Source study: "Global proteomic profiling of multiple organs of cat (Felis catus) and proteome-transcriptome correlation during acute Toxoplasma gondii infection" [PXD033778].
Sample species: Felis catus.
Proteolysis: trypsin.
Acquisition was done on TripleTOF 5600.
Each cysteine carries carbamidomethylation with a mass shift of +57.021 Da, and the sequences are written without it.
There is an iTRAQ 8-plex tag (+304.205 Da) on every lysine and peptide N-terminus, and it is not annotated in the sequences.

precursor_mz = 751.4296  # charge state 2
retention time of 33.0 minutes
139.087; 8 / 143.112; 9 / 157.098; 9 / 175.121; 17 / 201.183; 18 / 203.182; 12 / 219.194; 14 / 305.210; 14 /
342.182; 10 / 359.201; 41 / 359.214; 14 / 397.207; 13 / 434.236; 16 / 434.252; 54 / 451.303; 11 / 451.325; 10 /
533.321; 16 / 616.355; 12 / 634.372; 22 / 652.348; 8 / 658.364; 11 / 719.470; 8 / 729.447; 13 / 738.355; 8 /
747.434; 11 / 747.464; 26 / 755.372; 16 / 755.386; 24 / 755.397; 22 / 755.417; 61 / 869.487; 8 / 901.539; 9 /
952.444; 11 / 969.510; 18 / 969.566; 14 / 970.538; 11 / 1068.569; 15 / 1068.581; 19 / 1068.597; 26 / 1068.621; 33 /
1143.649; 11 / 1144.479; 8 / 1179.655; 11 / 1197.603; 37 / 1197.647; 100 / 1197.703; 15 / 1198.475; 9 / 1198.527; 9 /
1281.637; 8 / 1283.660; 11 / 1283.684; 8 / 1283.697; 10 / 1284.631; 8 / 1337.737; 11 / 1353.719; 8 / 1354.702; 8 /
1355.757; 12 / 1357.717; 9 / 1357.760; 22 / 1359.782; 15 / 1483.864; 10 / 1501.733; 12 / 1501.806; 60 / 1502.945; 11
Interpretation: EVTIPGLEPSR (0.99)
Theoretical neutral mass: 1500.8455 Da | Explained intensity: 29% | Bonds covered: 8 of 10 | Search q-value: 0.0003 | Protein's organism: Felis catus | Neutral mass: 1500.845 Da
Fragment annotation:
175.12 → y1
305.21 → intact tag
342.18 → y3-NH3
359.20 → y3
397.21 → internal-PGLE
434.25 → b1
533.32 → b2
616.36 → b3-H2O
634.37 → b3
658.36 → y6
729.45 → b4-H2O
747.46 → b4
755.40 → y7
901.54 → b6
1068.60 → y10
1143.65 → b8